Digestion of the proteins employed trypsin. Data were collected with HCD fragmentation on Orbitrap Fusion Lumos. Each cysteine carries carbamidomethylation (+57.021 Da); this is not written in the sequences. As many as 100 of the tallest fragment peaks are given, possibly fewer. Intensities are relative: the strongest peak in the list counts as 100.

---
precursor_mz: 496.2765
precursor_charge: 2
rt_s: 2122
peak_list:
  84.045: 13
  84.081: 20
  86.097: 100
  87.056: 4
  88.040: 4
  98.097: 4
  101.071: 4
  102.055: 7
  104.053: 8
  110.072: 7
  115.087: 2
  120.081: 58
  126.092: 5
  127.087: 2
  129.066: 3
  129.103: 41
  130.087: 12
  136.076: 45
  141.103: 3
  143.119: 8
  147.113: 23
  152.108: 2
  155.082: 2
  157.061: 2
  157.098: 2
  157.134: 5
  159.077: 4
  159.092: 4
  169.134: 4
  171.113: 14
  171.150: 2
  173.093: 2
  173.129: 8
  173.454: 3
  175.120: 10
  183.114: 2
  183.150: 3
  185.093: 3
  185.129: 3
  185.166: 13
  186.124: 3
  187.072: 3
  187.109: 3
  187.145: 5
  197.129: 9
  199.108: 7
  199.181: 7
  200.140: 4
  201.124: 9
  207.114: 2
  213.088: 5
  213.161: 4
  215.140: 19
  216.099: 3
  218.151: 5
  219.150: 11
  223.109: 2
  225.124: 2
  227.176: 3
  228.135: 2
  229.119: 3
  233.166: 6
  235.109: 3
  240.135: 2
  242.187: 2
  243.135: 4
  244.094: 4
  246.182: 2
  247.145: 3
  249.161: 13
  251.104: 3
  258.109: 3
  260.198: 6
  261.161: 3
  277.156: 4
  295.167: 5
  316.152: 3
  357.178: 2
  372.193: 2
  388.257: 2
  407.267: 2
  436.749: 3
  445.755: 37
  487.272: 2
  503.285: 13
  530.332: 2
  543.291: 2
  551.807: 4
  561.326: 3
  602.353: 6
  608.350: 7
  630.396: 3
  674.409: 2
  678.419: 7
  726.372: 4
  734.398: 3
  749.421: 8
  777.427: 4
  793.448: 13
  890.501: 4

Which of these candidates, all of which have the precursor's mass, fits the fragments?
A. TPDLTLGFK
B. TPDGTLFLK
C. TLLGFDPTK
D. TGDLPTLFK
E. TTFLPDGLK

Answer B: TPDGTLFLK. The b and y ion matches total 6 for A, 8 for B, 5 for C, 5 for D and 4 for E.

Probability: 99%
Peak annotations: 84.081 (K-NH3 immonium), 86.097 (L/I immonium), 88.040 (D immonium), 120.081 (F immonium), 129.103 (y1-H2O), 130.087 (y1-NH3), 147.113 (y1), 171.113 (a2), 199.108 (b2), 242.187 (y2-H2O), 260.198 (y2), 407.267 (y3), 436.749 (y8-H2O++), 445.755 (y8++), 487.272 (prec-H2O++), 678.419 (y6), 793.448 (y7), 890.501 (y8)